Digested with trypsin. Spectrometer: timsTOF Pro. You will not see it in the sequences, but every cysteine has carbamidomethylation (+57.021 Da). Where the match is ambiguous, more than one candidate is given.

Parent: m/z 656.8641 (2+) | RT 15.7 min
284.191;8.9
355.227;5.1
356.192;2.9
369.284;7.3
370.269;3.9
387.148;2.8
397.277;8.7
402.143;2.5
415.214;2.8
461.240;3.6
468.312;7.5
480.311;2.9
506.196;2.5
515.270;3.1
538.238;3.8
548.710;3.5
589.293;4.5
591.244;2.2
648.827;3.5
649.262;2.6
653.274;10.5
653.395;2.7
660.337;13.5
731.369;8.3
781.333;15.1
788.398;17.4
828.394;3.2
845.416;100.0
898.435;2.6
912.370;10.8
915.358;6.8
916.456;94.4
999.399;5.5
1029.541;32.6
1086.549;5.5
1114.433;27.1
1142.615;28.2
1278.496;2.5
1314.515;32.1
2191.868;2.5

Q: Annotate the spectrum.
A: y4 at 461.240 | y5 at 589.293 | y6 at 660.337 | y7 at 731.369 | y8 at 788.398 | y9 at 845.416 | y10 at 916.456 | y11 at 1029.541 | y11++ at 515.270 | y12 at 1142.615 | b3 at 284.191 | b4 at 397.277 | b5 at 468.312 | b8 at 653.395 | y9-NH3 at 828.394 | y10-H2O at 898.435 | a4 at 369.284

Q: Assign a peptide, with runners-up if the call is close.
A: AVLIAGGAAQNTAR [very strong]
Apparently also in the isolation window: AEDSMQDDFEK, 2+, precursor 657.76. Ions: y5 at 653.274 | y6 at 781.333 | y7 at 912.370 | y8 at 999.399 | y9 at 1114.433